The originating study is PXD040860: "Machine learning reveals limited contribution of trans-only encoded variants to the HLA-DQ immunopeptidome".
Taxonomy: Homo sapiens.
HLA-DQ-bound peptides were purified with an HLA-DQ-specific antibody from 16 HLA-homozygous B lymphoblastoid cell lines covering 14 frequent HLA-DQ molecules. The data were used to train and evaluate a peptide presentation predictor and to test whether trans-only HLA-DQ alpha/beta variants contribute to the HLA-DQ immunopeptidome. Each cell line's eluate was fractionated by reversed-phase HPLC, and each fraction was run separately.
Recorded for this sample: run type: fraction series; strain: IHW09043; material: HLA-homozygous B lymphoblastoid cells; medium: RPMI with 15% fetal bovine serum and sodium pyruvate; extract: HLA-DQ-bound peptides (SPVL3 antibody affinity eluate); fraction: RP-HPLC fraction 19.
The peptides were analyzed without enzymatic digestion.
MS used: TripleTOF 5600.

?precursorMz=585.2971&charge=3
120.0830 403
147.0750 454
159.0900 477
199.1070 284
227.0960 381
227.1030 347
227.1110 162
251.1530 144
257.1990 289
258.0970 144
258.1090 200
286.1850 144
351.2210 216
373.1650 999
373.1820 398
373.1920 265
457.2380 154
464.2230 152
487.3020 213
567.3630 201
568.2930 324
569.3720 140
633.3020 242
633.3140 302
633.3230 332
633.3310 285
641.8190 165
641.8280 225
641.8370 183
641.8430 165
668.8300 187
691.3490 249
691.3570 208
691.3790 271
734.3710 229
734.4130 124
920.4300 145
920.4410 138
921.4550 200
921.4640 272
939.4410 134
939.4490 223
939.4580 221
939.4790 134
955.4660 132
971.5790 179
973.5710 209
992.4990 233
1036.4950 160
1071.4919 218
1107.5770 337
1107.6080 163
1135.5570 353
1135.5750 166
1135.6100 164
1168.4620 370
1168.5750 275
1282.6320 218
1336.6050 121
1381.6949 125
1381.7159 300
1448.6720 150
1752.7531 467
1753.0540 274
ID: LHTDRSAGTPVFVPEQ
Est. probability: 90%
Modifications: none
Molecular formula: C77H120N22O25
Backbone bonds with an ion: 7 of 15
Protein match: TNF receptor-associated factor 3 (TRAF3, Q13114)
Organism: Homo sapiens
Ions assigned:
120.0830 403 (F immonium)
147.0750 454 (y1)
159.0900 477 (?)
199.1070 284 (?)
227.0960 381 (?)
227.1030 347 (?)
227.1110 162 (?)
251.1530 144 (b2)
257.1990 289 (?)
258.0970 144 (?)
258.1090 200 (y2-H2O)
286.1850 144 (?)
351.2210 216 (?)
373.1650 999 (y3)
373.1820 398 (int(TDR))
373.1920 265 (?)
457.2380 154 (?)
464.2230 152 (?)
487.3020 213 (?)
567.3630 201 (?)
568.2930 324 (b11++)
569.3720 140 (?)
633.3020 242 (?)
633.3140 302 (b12-NH3++)
633.3230 332 (?)
633.3310 285 (?)
641.8190 165 (?)
641.8280 225 (b12++)
641.8370 183 (?)
641.8430 165 (?)
668.8300 187 (?)
691.3490 249 (?)
691.3570 208 (b13++)
691.3790 271 (?)
734.3710 229 (?)
734.4130 124 (?)
920.4300 145 (?)
920.4410 138 (?)
921.4550 200 (b9-H2O)
921.4640 272 (?)
939.4410 134 (?)
939.4490 223 (?)
939.4580 221 (b9)
939.4790 134 (?)
955.4660 132 (y9-H2O)
971.5790 179 (?)
973.5710 209 (?)
992.4990 233 (?)
1036.4950 160 (b10)
1071.4919 218 (?)
1107.5770 337 (a11)
1107.6080 163 (?)
1135.5570 353 (?)
1135.5750 166 (b11)
1135.6100 164 (?)
1168.4620 370 (?)
1168.5750 275 (?)
1282.6320 218 (b12)
1336.6050 121 (?)
1381.6949 125 (?)
1381.7159 300 (b13)
1448.6720 150 (?)
1752.7531 467 (?)
1753.0540 274 (?)